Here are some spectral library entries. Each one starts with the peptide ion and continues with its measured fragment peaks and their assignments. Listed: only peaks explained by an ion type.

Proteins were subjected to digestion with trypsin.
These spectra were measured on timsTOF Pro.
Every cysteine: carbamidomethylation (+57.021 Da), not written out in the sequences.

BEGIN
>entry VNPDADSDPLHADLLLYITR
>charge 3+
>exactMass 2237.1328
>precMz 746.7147
picco 197.0930 int. 1.3 b2-NH3
picco 389.2505 int. 1.4 y3
picco 399.1507 int. 4.7 PDAD internal
picco 534.2682 int. 1.4 PLHAD internal
picco 552.3115 int. 6.1 y4
picco 601.2095 int. 1.8 PDADSD internal
picco 607.8486 int. 8.0 y10²⁺
picco 665.3870 int. 4.3 y5
picco 712.9200 int. 2.8 y12²⁺
picco 813.9315 int. 2.0 y14²⁺
picco 906.9789 int. 1.8 y16²⁺
picco 1741.9065 int. 3.5 y15
picco 1927.9791 int. 10.0 y17
picco 2025.0236 int. 100.0 y18
picco 2139.0564 int. 5.8 y19
END
Chance of being right: 99%